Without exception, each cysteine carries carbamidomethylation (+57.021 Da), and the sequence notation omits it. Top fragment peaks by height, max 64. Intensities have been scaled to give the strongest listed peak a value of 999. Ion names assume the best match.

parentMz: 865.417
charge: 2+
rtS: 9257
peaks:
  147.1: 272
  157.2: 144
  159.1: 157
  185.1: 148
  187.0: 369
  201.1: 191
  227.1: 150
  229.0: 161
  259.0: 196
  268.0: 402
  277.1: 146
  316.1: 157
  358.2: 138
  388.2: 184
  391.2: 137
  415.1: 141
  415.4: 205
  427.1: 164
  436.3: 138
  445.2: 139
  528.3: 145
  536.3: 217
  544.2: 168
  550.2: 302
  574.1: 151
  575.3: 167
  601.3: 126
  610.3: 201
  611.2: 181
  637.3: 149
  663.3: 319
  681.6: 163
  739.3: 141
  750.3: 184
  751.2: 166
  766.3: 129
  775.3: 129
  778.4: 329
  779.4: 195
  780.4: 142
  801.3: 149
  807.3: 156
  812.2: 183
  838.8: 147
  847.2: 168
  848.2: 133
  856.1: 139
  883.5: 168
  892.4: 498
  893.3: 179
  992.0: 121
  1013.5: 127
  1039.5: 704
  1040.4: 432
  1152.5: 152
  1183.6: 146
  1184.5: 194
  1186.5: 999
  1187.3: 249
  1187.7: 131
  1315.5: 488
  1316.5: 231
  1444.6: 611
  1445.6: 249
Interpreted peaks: y3 436.3; y4 550.2; y5 663.3; y6 778.4; y7 892.4; y8 1039.5; y9 1186.5; y10 1315.5; y11 1444.6; b2 187.0; b4 415.1; b5 544.2; b3-H2O 268.0; a2 159.1; a10 1152.5; y6 isotope 779.4; y7 isotope 893.3; y8 isotope 1040.4; y9 isotope 1187.3; y10 isotope 1316.5; y11 isotope 1445.6
Likeliest peptide: VSVEEFFNDLNNFR
Confidence: high
Modifications: none
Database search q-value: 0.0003
Protein match: Protein diaphanous homolog 3 (Diaph3, Q9Z207)
Residues: 971-984
Organism: Mus musculus
Precursor neutral mass: 1728.819 Da
Order taken from the database: V1-S2, N12-R14

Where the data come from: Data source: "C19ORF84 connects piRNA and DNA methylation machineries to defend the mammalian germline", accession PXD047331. The sample originates from Mus musculus. Protein cleavage by trypsin. Mass spectrometer Orbitrap Fusion Lumos, fragmentation HCD. MS2 resolution: low (0.5 m/z tolerance).